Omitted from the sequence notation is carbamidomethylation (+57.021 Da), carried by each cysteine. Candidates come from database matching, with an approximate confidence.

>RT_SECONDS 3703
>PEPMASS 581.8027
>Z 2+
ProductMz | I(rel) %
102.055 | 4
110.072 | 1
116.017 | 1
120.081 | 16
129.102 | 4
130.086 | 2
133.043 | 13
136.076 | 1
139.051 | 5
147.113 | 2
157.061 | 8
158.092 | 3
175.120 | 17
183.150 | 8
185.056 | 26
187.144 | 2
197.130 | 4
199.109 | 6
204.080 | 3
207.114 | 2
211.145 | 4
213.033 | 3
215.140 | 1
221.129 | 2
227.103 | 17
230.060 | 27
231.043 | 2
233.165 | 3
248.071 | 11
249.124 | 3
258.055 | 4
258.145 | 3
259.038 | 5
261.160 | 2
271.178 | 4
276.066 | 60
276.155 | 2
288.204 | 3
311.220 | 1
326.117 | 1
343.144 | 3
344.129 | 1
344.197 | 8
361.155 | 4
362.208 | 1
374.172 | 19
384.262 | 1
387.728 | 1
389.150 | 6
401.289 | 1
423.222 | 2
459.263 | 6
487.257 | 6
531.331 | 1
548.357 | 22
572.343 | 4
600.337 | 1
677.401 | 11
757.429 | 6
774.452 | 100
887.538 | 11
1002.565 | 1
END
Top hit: CDIPEFLLR - 0.99
Elemental formula: C52H83N13O15S; Monoisotopic mass: 1161.5852 Da; Error: +4.8 ppm; Intensity explained: 73%; Backbone bonds with an ion: 8 of 8; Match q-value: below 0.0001; Protein match: Asparagine synthetase domain-containing protein (HMPREF9195_00274, A0AA87TFI8)
Ion assignments: 774.452 is y6; 276.066 is b2; 548.357 is y4; 374.172 is internal-PEF; 175.120 is y1; 227.103 is internal-PE; 120.081 is imm F; 133.043 is a1; 248.071 is a2; 887.538 is y7; 677.401 is y5; 183.150 is internal-IP-CO; 199.109 is internal-PE-CO; 487.257 is internal-IPEF; 389.150 is b3; 757.429 is y6-NH3; 361.155 is a3; 271.178 is y2-NH3; 211.145 is internal-IP; 258.055 is b2-H2O; 102.055 is imm E; 288.204 is y2; 233.165 is internal-FL-CO; 158.092 is y1-NH3; 261.160 is internal-FL; 531.331 is y4-NH3; 387.728 is y6(2+); 384.262 is y3-NH3; 401.289 is y3; 1002.565 is y8; 600.337 is internal-PEFLL

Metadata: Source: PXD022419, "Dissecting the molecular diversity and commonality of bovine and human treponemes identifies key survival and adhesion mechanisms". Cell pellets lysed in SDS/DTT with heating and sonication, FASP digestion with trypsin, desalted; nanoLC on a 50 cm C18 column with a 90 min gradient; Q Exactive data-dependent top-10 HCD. Sample conditions: material: cell pellet. The protease used was trypsin. Instrument used: Q Exactive.